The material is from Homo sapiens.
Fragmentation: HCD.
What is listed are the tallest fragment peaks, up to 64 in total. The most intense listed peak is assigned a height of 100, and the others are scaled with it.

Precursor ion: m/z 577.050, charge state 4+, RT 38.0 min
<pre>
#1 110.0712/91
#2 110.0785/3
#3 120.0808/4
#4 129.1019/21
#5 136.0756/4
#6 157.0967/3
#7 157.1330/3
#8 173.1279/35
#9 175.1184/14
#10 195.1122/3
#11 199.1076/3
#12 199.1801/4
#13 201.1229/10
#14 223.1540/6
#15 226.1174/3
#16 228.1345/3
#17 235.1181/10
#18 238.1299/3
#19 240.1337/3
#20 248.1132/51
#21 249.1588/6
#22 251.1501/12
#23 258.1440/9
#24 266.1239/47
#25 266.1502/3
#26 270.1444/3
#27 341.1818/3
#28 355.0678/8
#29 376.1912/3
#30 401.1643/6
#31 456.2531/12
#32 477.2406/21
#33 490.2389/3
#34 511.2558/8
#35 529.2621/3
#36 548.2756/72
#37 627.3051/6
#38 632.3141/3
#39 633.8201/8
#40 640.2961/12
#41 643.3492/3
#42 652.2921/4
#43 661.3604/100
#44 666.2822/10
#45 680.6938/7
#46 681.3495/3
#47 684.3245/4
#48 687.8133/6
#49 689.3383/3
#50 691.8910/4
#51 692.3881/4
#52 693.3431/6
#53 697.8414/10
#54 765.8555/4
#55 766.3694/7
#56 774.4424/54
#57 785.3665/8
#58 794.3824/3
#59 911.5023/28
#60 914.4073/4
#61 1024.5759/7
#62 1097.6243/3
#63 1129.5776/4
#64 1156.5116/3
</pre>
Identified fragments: 175.1184 = y1 +R | 376.1912 = y3 +NS | 477.2406 = y4 +T | 548.2756 = y5 +A | 661.3604 = y6 +I | 774.4424 = y7 +L | 911.5023 = y8 +H | 456.2531 = y8++ | 1024.5759 = y9 +L | 691.8910 = y13++ | 680.6938 = y19+++ | 266.1239 = b3 +GAH | 666.2822 = b7 | 794.3824 = b8 +K | 697.8414 = b14++ | 766.3694 = b15++ +H | 511.2558 = b15+++ | 643.3492 = y6-H2O | 248.1132 = b3-H2O | 689.3383 = b14-NH3++ | 238.1299 = a3 | 199.1076 = internal-PT | 223.1540 = internal-LH-CO | 235.1181 = internal-HP | 240.1337 = internal-KE-H2O | 251.1501 = internal-LH | 258.1440 = internal-KE | 401.1643 = internal-PTSD | 529.2621 = internal-PTSDK | 110.0712 = imm(H) | 692.3881 = y13++ isotope
Best match: GAHPTSDKETSVALHLIATNSR [very high, 99%]
Modifications: none
Formula: C97H161N31O34
Calculated mass: 2304.1822 Da
Matched intensity: 76%
Bond coverage: 12 of 21
From protein: E3 ubiquitin-protein ligase parkin (PRKN, O60260)
Protein positions: 213-234
Precursor neutral mass: 2304.171 Da
Residues whose order the peaks leave open: G1-H3, P4-D7, T10-A13, N20-S21